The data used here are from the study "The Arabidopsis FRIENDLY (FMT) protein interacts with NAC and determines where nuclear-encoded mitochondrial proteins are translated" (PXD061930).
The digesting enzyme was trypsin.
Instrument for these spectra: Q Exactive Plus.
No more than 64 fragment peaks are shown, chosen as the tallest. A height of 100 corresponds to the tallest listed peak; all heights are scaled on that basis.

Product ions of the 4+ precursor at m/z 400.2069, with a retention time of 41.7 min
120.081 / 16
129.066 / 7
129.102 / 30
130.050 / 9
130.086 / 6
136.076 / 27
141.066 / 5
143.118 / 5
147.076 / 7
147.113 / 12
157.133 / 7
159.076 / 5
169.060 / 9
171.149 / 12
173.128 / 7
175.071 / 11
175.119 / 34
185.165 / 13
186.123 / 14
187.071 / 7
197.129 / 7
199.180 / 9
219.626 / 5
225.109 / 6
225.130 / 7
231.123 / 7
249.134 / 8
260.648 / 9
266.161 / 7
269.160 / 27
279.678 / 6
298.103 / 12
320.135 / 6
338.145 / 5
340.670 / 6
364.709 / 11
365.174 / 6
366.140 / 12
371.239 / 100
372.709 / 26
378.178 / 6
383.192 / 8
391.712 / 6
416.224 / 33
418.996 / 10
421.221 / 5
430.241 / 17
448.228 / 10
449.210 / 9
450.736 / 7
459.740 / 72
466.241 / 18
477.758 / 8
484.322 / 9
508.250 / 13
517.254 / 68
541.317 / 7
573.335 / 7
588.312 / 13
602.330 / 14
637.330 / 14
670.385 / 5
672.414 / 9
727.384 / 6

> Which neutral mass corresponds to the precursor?
Take the m/z, subtract 1.00728, multiply what remains by 4, and you get 1596.798 Da.

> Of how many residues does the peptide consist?
It contains 14 residues.

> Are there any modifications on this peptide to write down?
None.

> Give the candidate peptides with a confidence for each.
KHEAVDSSGENIRR
Confidence: 0.99

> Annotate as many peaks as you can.
- 175.119: y1
- 225.109: b4-NH3++
- 249.134: b2-NH3
- 266.161: b2
- 279.678: y4++
- 320.135: HEA-H2O internal
- 338.145: HEA internal
- 340.670: b6++
- 372.709: y6++
- 378.178: b3-NH3
- 416.224: y7++
- 448.228: b4-H2O
- 449.210: b4-NH3
- 450.736: y8-H2O++
- 459.740: y8++
- 466.241: b4
- 508.250: y9-H2O++
- 517.254: y9++
- 541.317: y4-NH3
- 727.384: y6-NH3

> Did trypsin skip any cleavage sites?
The enzyme failed to cut after K1 and R13, giving a count of 2.